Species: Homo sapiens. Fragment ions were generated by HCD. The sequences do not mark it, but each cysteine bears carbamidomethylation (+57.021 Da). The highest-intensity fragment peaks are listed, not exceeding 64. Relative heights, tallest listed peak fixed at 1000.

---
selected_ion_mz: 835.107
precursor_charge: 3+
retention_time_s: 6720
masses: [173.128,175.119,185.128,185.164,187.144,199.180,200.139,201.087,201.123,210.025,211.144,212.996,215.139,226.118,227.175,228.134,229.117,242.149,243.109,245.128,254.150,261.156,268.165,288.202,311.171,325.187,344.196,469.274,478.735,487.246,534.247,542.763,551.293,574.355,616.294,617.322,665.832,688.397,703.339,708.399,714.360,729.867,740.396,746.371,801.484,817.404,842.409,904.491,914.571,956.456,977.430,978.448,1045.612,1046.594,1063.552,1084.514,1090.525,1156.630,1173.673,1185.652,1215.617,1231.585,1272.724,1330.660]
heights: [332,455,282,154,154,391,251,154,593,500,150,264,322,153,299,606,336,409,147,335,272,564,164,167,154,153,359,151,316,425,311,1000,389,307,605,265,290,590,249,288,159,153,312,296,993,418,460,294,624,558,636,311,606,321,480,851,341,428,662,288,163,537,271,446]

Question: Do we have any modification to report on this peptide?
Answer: No, there is none to report.

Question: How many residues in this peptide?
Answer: Residue count: 22.

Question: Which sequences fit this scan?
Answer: AAASHIYQNQFVQMILNSLINK, 0.99

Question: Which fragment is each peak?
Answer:
173.128 int. SL-CO
199.180 int. IL-CO
200.139 int. VQ-CO
201.123 int. SL
227.175 int. IL
228.134 int. VQ
243.109 int. QN
261.156 y2
478.735 b9^2
534.247 b10-NH3^2
542.763 b10^2
551.293 b6
574.355 y5
616.294 b11^2
665.832 b12^2
688.397 y6
714.360 b7
729.867 b13^2
801.484 y7
842.409 b8
914.571 y8
956.456 b9
1045.612 y9
1084.514 b10
1156.630 y10-NH3
1173.673 y10
1231.585 b11
1272.724 y11
1330.660 b12

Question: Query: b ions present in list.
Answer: b6, b7, b8, b9, b10, b11, b12 and b13.

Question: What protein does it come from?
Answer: Platelet glycoprotein 4 (CD36, P16671), residues 143 to 164.

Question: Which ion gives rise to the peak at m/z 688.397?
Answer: m/z 688.397 is due to y6, that is, the last 6 residues (NSLINK), charge 1+.